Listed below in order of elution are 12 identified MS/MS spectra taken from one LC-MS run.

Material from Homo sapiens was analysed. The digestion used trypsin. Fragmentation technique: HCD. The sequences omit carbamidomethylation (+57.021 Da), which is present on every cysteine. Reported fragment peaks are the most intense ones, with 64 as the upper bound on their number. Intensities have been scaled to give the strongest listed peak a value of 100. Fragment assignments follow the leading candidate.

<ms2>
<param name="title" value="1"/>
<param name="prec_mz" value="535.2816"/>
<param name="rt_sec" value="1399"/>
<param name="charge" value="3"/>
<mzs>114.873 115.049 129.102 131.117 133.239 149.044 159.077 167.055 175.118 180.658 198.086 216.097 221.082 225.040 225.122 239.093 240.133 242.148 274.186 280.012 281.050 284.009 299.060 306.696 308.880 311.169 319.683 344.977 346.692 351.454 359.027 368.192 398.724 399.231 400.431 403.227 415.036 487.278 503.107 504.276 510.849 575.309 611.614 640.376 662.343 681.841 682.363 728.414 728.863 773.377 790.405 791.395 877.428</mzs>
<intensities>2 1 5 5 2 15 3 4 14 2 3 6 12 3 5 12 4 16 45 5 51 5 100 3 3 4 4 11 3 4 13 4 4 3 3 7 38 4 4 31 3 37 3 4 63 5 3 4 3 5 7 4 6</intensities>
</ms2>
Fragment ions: y6 = 662.343, y2 = 274.186, y5 = 575.309, y4 = 504.276, b2 = 242.148, y1 = 175.118, y3 = 403.227, y7 = 790.405, y8 = 877.428, SQ internal = 216.097, y7-NH3 = 773.377, y13++ = 681.841, b2-NH3 = 225.122, b6 = 640.376, b8-H2O++ = 398.724, KQAA internal = 399.231, SQ-H2O internal = 198.086, AS internal = 159.077
Ranking:
  LQKQAASSQSATEVR | 99%
Intensity explained: 43%
From protein: Testis-expressed protein 9 (TEX9, Q8N6V9)
Organism: Homo sapiens

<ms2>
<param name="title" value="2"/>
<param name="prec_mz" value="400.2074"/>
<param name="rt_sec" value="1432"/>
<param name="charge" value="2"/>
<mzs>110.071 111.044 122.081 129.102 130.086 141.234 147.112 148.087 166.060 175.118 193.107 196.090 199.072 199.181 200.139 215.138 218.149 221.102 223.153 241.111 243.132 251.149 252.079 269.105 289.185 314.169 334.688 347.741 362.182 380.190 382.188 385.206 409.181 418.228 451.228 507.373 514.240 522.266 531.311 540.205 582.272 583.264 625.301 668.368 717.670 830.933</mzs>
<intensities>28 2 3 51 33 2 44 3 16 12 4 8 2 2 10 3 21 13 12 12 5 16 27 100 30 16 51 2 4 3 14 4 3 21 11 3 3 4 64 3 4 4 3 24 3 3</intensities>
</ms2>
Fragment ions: b2 = 269.105, y5 = 531.311, y1-H2O = 129.102, y6++ = 334.688, y1 = 147.112, y1-NH3 = 130.086, y3 = 289.185, imm H = 110.071, y6 = 668.368, y2 = 218.149, y4 = 418.228, IEA internal = 314.169, HI internal = 251.149, b3 = 382.188, a2 = 241.111, HI-CO internal = 223.153, HIEA internal = 451.228, y2-H2O = 200.139, IE internal = 243.132, HIE-H2O internal = 362.182, b5 = 582.272, IEAA internal = 385.206, HIE internal = 380.190, IE-CO internal = 215.138
Ranking:
  MHIEAAK | 99%
Intensity explained: 82%
From protein: Testis-expressed protein 9 (TEX9, Q8N6V9)
Organism: Homo sapiens

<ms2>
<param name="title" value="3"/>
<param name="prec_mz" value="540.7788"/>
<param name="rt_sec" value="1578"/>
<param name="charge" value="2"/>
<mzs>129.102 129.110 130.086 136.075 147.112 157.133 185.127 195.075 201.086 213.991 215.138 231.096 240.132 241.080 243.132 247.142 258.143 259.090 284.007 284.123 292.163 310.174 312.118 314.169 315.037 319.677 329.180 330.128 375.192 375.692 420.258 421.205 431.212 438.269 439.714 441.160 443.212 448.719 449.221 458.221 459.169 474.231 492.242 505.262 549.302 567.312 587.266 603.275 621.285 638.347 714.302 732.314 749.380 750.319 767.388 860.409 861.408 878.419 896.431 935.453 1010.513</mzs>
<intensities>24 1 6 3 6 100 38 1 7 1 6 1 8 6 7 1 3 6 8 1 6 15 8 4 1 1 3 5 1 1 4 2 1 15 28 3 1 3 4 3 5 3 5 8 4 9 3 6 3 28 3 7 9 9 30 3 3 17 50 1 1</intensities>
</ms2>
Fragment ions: a2 = 157.133, y7 = 896.431, b2 = 185.127, y6 = 767.388, y5 = 638.347, y7-H2O++ = 439.714, y1-H2O = 129.102, y7-H2O = 878.419, y3 = 438.269, y2 = 310.174, y4 = 567.312, y6-H2O = 749.380, EK-H2O internal = 240.132, y8++ = 505.262, EEA-H2O internal = 312.118, EA internal = 201.086, LE internal = 243.132, y1 = 147.112, LE-CO internal = 215.138, EE internal = 259.090, y2-H2O = 292.163, EE-H2O internal = 241.080, y1-NH3 = 130.086, EEA internal = 330.128, AEKY internal = 492.242, EEAE internal = 459.169, y3-H2O = 420.258, b3 = 314.169, y4-H2O = 549.302, EK internal = 258.143, AEK internal = 329.180, y7++ = 448.719, EAEK internal = 458.221, imm Y = 136.075, EKY internal = 421.205, b4 = 443.212, y5++ = 319.677, y6-H2O++ = 375.192, EE-CO internal = 231.096
Ranking:
  ALEEAEKYK | 99%
Intensity explained: 88%
From protein: Testis-expressed protein 9 (TEX9, Q8N6V9)
Organism: Homo sapiens

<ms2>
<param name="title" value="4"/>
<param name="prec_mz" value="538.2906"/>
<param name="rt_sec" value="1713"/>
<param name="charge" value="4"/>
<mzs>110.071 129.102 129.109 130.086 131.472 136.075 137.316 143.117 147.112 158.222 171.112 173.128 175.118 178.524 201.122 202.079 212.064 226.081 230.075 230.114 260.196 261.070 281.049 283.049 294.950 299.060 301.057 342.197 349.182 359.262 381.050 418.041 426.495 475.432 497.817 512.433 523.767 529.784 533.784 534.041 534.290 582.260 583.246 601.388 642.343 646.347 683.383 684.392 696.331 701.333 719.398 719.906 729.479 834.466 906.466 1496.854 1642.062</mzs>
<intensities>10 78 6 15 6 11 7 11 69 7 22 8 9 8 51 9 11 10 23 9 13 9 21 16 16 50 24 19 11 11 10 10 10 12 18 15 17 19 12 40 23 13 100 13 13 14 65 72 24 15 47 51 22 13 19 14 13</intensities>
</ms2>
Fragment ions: b5-NH3 = 583.246, y1-H2O = 129.102, y1 = 147.112, y12++ iso1 = 719.906, y12++ = 719.398, precursor-NH3++++ = 534.041, b6-NH3 = 696.331, precursor-NH3++++ iso1 = 534.290, y6 = 729.479, IEV internal = 342.197, y8++ = 497.817, y1-NH3 = 130.086, y5 = 601.388, b5-H2O = 582.260, y2 = 260.196, precursor-H2O++++ = 533.784, y3 = 359.262, imm H = 110.071, b2-NH3 = 226.081
Ranking:
  QNNKDIANEEHKKIEVLK | 90%
Intensity explained: 47%
From protein: Testis-expressed protein 9 (TEX9, Q8N6V9)
Organism: Homo sapiens

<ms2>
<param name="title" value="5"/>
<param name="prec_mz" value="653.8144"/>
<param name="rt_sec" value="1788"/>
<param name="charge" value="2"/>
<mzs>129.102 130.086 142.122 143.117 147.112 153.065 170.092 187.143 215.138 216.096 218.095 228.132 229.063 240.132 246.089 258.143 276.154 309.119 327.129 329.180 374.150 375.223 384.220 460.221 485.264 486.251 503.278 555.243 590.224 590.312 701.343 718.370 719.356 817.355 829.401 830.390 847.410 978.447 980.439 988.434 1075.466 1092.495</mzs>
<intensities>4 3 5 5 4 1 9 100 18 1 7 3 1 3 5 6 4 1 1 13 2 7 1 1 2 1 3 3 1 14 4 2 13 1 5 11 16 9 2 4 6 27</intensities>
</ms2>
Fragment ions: a2 = 187.143, y9 = 1092.495, b2 = 215.138, y7 = 847.410, y5 = 590.312, y6 = 719.356, b3 = 329.180, y7-NH3 = 830.390, y8 = 978.447, NM-CO internal = 218.095, y3 = 375.223, y2-H2O = 258.143, y9-NH3 = 1075.466, y7-H2O = 829.401, NM internal = 246.089, y2 = 276.154, y1-H2O = 129.102, y1 = 147.112, y6-H2O = 701.343, IN internal = 228.132, y4 = 503.278, y1-NH3 = 130.086, NMQ internal = 374.150, y4-H2O = 485.264, SQ internal = 216.096, b4 = 460.221, y4-NH3 = 486.251
Ranking:
  TINMQQ[+0.9840]SQVEK | 85%
  TINMQ[+0.9840]QSQVEK | 10%
The fragments leave the site open.
Intensity explained: 88%
From protein: Testis-expressed protein 9 (TEX9, Q8N6V9)
Organism: Homo sapiens

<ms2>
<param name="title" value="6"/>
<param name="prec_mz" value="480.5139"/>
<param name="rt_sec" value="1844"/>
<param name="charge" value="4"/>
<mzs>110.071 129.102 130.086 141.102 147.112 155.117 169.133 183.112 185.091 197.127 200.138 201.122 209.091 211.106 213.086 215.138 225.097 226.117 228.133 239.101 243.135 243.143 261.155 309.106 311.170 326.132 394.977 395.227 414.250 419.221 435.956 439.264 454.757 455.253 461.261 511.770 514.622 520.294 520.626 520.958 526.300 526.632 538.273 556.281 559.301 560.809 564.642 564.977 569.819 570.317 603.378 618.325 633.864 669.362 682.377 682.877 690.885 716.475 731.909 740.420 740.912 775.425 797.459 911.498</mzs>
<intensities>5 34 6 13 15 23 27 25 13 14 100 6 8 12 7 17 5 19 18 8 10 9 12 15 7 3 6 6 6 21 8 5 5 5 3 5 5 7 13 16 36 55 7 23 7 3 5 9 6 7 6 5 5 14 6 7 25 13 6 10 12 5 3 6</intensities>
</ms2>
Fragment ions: a2 = 200.138, y14+++ iso1 = 526.632, y14+++ = 526.300, y1-H2O = 129.102, PV-CO internal = 169.133, y12++ = 690.885, y5 = 556.281, y4 = 419.221, b2 = 228.133, y1 = 147.112, PV internal = 197.127, y6 = 669.362, DP-CO internal = 185.091, b2-NH3 = 211.106, y2 = 261.155, y13++ = 740.420, y2-H2O = 243.143, y15+++ iso1 = 564.977, DP internal = 213.086, b12++ iso1 = 682.877, y5-H2O = 538.273, y10++ iso1 = 570.317, PVN internal = 311.170, y1-NH3 = 130.086, y14++++ iso1 = 395.227, b12++ = 682.377, y14++++ = 394.977, y8 = 911.498, y10++ = 569.819, y13-NH3++ = 731.909, y15+++ = 564.642, imm H = 110.071, PVNK internal = 439.264, y11++ = 633.864, y9-NH3++ = 511.770, b12+++ = 455.253, HS internal = 225.097, y10-H2O++ = 560.809, b3-NH3 = 326.132, y7 = 797.459
Ranking:
  NIDPVNKVQNKLHSANK | 99%
Intensity explained: 69%
From protein: Testis-expressed protein 9 (TEX9, Q8N6V9)
Organism: Homo sapiens

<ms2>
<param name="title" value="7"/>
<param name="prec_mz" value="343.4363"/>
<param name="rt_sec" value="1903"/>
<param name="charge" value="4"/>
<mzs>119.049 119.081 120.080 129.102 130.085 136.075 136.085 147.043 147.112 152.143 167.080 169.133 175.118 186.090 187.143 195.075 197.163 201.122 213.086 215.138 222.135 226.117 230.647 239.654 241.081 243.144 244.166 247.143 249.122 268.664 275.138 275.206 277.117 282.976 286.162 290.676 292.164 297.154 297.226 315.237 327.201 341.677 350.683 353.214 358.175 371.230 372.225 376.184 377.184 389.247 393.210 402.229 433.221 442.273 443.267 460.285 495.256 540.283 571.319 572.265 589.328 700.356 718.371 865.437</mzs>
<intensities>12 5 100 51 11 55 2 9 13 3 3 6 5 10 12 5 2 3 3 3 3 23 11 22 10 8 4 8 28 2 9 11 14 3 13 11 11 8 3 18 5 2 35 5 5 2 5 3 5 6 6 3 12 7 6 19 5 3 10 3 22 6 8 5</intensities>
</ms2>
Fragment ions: imm F = 120.080, imm Y = 136.075, y1-H2O = 129.102, y6-H2O++ = 350.683, FE-CO internal = 249.122, y5 = 589.328, y4 = 460.285, FE internal = 277.117, y1 = 147.112, y5-H2O++ = 286.162, TL-CO internal = 187.143, y7++ = 433.221, y1-NH3 = 130.085, b2 = 292.164, y4++ = 230.647, y2 = 275.206, y5-H2O = 571.319, b2-NH3 = 275.138, NK internal = 243.144, y6 = 718.371, y4-H2O = 442.273, y3 = 389.247, y6-H2O = 700.356, b3 = 393.210, y7 = 865.437, y3-NH3 = 372.225, y4-NH3++ = 222.135, TL internal = 215.138, b3-NH3 = 376.184, y9++ = 540.283
Ranking:
  YKTLFEEANKK | 99%
Intensity explained: 69%
From protein: Testis-expressed protein 9 (TEX9, Q8N6V9)
Organism: Homo sapiens

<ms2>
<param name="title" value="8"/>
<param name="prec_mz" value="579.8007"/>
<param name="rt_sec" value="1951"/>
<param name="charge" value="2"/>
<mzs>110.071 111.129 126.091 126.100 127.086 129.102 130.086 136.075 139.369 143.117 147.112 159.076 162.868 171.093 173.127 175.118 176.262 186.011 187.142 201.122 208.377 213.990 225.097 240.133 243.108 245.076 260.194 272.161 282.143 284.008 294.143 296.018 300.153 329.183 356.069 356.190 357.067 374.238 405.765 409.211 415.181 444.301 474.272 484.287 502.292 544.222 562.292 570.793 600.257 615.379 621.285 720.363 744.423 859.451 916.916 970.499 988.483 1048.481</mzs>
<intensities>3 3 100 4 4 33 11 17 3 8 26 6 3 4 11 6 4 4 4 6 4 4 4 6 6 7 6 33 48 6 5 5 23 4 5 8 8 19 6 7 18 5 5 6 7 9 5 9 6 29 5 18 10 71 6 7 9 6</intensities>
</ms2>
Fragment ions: y7 = 859.451, b2-H2O = 282.143, y1-H2O = 129.102, a2 = 272.161, y5 = 615.379, y1 = 147.112, b2 = 300.153, y3 = 374.238, b3 = 415.181, y1-NH3 = 130.086, y6 = 744.423, precursor-H2O++ = 570.793, y8 = 988.483, b4 = 544.222, a1 = 143.117, IQN internal = 356.190, ED internal = 245.076, y4 = 502.292, y2 = 260.194, QN internal = 243.108, y4-H2O = 484.287
Ranking:
  [+42.0106]-KEDEIQNLK | 98%
Intensity explained: 56%
From protein: Testis-expressed protein 9 (TEX9, Q8N6V9)
Organism: Homo sapiens

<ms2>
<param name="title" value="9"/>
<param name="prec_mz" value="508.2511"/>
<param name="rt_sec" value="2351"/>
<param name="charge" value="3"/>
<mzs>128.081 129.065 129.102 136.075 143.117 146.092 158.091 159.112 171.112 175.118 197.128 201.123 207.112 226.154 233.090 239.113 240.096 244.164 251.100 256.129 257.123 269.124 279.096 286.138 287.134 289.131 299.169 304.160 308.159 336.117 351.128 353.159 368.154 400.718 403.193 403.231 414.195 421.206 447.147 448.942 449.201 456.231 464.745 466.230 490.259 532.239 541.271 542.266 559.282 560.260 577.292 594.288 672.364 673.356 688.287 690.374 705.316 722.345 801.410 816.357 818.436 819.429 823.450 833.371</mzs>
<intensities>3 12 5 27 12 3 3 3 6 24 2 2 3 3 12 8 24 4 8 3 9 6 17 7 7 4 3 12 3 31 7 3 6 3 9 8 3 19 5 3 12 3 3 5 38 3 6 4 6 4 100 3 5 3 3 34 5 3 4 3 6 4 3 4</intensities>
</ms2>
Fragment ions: y5 = 577.292, y4 = 490.259, y6 = 690.374, b3 = 336.117, imm Y = 136.075, y1 = 175.118, a4 = 421.206, b2 = 279.096, GL-CO internal = 143.117, b4 = 449.201, y2 = 304.160, QQ internal = 257.123, a2 = 251.100, y3 = 403.231, y2-NH3 = 287.134, DGL internal = 286.138, GL internal = 171.112, y7 = 818.436, y5-H2O = 559.282, y6-H2O = 672.364, b6 = 705.316, b7 = 833.371, y7-NH3 = 801.410, y5-NH3 = 560.260, GLQ internal = 299.169, b6-NH3 = 688.287, y8-H2O++ = 464.745, y1-NH3 = 158.091, y7-H2O++ = 400.718, DGLQ internal = 414.195, LS internal = 201.123
Ranking:
  YDGLQQQLSSVER | 99%
Intensity explained: 72%
From protein: Testis-expressed protein 9 (TEX9, Q8N6V9)
Organism: Homo sapiens

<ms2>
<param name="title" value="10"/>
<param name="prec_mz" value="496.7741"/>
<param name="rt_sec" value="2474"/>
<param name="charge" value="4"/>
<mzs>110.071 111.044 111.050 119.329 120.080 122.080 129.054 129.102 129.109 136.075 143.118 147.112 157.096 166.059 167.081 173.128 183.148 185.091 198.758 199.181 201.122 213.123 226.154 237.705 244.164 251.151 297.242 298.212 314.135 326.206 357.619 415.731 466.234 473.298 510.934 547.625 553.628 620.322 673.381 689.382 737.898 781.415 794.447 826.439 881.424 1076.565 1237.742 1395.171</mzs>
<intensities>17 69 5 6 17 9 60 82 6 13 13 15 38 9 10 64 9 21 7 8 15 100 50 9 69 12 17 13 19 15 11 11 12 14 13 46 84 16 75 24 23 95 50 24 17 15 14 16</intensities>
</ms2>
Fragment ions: b2 = 213.123, y14++ = 781.415, y15+++ = 553.628, y1-H2O = 129.102, y12++ = 673.381, y2 = 244.164, y2-H2O = 226.154, PS-CO internal = 157.096, y6 = 689.382, y7 = 826.439, y13++ = 737.898, PS internal = 185.091, PSE internal = 314.135, imm H = 110.071, y1 = 147.112, b3 = 326.206, a3 = 298.212, HL internal = 251.151, PS-H2O internal = 167.081
Ranking:
  [+42.0106]-GLLPSEGIVHLHSETKPK | 99%
Intensity explained: 58%
From protein: Testis-expressed protein 9 (TEX9, Q8N6V9)
Organism: Homo sapiens

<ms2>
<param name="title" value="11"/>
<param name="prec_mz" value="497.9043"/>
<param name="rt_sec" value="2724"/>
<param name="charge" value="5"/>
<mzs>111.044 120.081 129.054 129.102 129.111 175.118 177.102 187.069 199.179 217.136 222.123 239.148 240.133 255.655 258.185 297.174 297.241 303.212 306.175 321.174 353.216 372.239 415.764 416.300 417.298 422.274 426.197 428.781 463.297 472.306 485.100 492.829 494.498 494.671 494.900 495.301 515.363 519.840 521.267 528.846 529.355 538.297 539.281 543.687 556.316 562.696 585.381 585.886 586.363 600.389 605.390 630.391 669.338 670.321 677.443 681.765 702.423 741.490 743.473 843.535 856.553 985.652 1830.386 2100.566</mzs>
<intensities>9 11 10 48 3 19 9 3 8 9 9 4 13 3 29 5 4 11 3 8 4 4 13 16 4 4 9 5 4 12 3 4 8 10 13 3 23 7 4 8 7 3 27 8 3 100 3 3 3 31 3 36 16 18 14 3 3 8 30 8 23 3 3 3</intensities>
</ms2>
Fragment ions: y14+++ = 562.696, y5 = 630.391, y15+++ = 600.389, y6 = 743.473, y4++ = 258.185, b5-NH3 = 539.281, y4 = 515.363, y7 = 856.553, y1 = 175.118, b6-NH3 = 670.321, y3 = 416.300, b6-H2O = 669.338, y11++ = 677.443, b2-NH3 = 240.133, b2-H2O++ = 120.081, y2 = 303.212, y12+++ = 494.671, b4-NH3 = 426.197, y12++ = 741.490, y14++ = 843.535, y13+++ = 543.687, precursor-NH3^5 = 494.498, y7++ = 428.781, b2-H2O = 239.148, y8++ = 492.829, y6++ = 372.239, y17+++ = 681.765, GE internal = 187.069, b5-H2O = 538.297
Ranking:
  QKGELMIGFKKQLKLIDVLKR | 99%
Intensity explained: 67%
From protein: Testis-expressed protein 9 (TEX9, Q8N6V9)
Organism: Homo sapiens

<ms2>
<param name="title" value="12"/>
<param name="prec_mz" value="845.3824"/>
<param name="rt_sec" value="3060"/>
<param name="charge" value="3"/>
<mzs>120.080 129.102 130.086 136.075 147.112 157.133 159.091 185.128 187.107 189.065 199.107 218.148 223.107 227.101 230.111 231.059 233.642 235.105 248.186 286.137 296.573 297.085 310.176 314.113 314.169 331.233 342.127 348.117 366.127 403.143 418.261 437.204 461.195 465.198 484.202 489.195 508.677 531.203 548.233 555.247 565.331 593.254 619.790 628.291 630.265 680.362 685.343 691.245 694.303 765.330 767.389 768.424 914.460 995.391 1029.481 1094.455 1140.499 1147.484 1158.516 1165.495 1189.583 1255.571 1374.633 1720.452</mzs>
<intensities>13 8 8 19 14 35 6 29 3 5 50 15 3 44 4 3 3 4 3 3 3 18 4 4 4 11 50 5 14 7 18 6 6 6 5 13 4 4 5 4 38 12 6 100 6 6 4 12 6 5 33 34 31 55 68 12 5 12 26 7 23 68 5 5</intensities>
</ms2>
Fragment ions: y11++ = 628.291, y9 = 1029.481, y11 = 1255.571, b9 = 995.391, PED internal = 342.127, PE-CO internal = 199.107, PE internal = 227.101, y5 = 565.331, AI-CO internal = 157.133, y7 = 767.389, y8 = 914.460, AI internal = 185.128, y10 = 1158.516, imm Y = 136.075, y4 = 418.261, y2 = 218.148, b3 = 366.127, y1 = 147.112, PEDF internal = 489.195, imm F = 120.080, b5 = 593.254, b10 = 1094.455, b11-H2O = 1147.484, y3 = 331.233, y1-NH3 = 130.086, y1-H2O = 129.102, b11 = 1165.495, TADD internal = 403.143, a4 = 437.204, b4 = 465.198, b6 = 694.303, y6 = 680.362, b7 = 765.330, b3-H2O = 348.117, FS internal = 235.105, QT internal = 230.111, a2 = 223.107, DD internal = 231.059, DVA internal = 286.137
Ranking:
  YSDVQTADDVAIPEDFSDFSLAK via the M+1 peak | 90%
Intensity explained: 83%
From protein: Testis-expressed protein 9 (TEX9, Q8N6V9)
Organism: Homo sapiens